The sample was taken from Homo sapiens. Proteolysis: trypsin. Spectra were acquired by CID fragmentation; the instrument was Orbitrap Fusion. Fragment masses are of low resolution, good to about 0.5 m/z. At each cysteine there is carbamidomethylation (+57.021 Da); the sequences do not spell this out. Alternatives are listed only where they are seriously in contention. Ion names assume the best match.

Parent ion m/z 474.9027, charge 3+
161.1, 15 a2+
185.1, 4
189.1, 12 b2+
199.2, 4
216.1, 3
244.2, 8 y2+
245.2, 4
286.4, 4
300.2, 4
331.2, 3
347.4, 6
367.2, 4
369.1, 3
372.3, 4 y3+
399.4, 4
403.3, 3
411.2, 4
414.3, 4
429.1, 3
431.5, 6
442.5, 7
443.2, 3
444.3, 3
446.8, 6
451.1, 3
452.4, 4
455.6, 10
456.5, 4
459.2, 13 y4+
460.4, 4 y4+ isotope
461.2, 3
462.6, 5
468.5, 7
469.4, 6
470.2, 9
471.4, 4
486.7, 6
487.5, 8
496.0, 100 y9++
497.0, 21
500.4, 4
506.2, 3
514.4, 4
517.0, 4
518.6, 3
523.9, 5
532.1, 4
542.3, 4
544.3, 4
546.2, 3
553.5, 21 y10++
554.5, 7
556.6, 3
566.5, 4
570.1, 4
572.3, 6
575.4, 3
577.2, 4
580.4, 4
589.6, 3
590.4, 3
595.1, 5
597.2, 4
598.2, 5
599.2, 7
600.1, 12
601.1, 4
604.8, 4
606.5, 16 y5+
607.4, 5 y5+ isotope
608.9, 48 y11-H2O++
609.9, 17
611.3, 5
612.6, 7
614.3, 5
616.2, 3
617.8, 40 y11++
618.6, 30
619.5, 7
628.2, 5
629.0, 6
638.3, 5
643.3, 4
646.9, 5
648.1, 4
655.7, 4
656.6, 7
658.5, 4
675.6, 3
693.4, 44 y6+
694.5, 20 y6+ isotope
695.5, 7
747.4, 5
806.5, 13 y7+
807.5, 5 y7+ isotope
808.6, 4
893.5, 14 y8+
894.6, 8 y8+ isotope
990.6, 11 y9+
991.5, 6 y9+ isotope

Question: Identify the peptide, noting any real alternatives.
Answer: GMEDPSISFSKPK
Confidence: 99%